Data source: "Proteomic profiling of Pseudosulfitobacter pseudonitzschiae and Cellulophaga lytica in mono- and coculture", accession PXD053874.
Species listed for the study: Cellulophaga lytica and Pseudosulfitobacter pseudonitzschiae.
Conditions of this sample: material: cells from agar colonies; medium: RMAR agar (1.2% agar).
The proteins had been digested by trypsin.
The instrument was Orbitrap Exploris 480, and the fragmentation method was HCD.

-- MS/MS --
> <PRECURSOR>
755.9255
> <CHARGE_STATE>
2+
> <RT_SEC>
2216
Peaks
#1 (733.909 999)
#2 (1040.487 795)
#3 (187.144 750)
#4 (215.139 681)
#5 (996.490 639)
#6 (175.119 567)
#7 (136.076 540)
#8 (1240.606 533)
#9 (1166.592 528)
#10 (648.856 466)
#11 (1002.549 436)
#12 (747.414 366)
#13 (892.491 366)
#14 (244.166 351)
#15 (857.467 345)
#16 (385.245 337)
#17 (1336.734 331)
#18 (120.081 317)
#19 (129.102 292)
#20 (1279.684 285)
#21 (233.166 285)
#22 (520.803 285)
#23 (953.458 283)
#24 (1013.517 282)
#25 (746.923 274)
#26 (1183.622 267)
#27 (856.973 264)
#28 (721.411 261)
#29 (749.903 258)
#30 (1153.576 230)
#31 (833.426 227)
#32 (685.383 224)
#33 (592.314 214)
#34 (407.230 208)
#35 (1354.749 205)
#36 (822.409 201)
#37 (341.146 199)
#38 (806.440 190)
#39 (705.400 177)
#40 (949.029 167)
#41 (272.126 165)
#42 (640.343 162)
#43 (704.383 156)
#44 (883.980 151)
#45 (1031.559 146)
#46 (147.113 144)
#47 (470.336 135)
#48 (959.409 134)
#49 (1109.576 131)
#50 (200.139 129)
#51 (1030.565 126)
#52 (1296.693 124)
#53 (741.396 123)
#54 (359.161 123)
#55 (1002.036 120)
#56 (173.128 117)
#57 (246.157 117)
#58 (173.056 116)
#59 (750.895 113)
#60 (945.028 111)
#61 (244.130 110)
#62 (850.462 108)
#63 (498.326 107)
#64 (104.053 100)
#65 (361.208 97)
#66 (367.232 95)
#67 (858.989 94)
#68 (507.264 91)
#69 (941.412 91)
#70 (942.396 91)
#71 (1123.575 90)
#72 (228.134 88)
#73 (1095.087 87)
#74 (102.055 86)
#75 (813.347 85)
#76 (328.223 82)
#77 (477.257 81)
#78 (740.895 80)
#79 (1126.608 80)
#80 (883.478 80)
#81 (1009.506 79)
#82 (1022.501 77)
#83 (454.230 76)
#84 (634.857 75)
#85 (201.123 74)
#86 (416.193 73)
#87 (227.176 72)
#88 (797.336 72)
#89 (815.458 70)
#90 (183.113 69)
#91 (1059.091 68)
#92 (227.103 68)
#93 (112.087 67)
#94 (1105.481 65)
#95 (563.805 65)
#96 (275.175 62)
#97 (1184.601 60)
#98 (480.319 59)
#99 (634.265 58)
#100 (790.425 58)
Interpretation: TLLGIYENLYRR
Match confidence: 99%
Modifications: none | Molecular formula: C69H111N19O19 | Calculated monoisotopic mass: 1509.8304 Da | Precursor mass error: +4.0 ppm | Cleavages seen: 8 of 11 | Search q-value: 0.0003 | Observed mass: 1509.836 Da | Termini: one end was not made by the enzyme | Residues the ladder does not order: N8-R11
Explained peaks: 102.055 imm E; 112.087 imm R-NH3; 136.076 imm Y; 175.119 y1; 187.144 a2; 200.139 int. NL-CO; 215.139 b2; 227.176 int. LL; 228.134 int. NL; 328.223 b3; 367.232 b4-H2O; 385.245 b4; 470.336 a5; 477.257 y3-NH3; 480.319 b5-H2O; 498.326 b5; 507.264 y7^2; 563.805 y8^2; 592.314 y9^2; 640.343 y10-NH3^2; 648.856 y10^2; 704.383 y5-NH3; 705.400 y11^2; 721.411 y5; 746.923 precursor-H2O^2; 747.414 precursor-NH3^2; 833.426 y6-NH3; 850.462 y6; 996.490 y7-NH3; 1013.517 y7; 1109.576 y8-NH3; 1126.608 y8; 1166.592 y9-NH3; 1183.622 y9; 1279.684 y10-NH3; 1296.693 y10; 1336.734 b11